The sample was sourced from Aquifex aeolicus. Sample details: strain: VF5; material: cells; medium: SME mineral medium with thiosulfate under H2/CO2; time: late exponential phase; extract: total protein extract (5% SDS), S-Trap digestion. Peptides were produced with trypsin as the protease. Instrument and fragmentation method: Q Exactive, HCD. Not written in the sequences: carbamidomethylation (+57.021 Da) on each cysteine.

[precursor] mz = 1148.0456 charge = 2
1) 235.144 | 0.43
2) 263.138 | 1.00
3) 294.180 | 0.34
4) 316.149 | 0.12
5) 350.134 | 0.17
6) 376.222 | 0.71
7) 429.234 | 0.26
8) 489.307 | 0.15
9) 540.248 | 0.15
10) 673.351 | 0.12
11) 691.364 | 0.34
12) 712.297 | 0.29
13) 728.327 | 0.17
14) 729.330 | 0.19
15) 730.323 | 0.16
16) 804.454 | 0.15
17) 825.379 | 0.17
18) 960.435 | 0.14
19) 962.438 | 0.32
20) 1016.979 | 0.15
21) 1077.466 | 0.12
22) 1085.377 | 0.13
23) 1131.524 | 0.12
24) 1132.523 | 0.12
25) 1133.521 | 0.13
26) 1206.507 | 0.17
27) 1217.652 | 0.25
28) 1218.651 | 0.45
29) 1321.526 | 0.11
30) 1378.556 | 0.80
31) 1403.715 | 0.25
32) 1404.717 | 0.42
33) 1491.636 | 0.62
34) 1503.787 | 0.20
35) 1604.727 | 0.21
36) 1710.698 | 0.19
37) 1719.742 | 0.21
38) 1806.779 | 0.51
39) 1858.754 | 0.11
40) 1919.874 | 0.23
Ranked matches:
1. YVILSDILGDEDHLGDMDFK [almost certain]
Mods: none; Monoisotopic mass: 2294.0777 Da; Precursor mass error: -0.4 ppm; Cleavages seen: 15 of 19; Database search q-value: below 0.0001; Source protein: Polyribonucleotide nucleotidyltransferase (pnp, O66593); Position in protein: 476-495; Taxon: Aquifex aeolicus; Precursor neutral mass: 2294.077 Da
Interpreted peaks:
294.180 y2
540.248 y4
712.297 y6
825.379 y7
962.438 y8
1077.466 y9
1206.507 y10
1321.526 y11
1378.556 y12
1491.636 y13
1604.727 y14
1719.742 y15
1806.779 y16
1919.874 y17
960.435 y17++
1016.979 y18++
263.138 b2
376.222 b3
489.307 b4
691.364 b6
804.454 b7
673.351 b6-H2O
235.144 a2
316.149 LSD internal
429.234 ILSD internal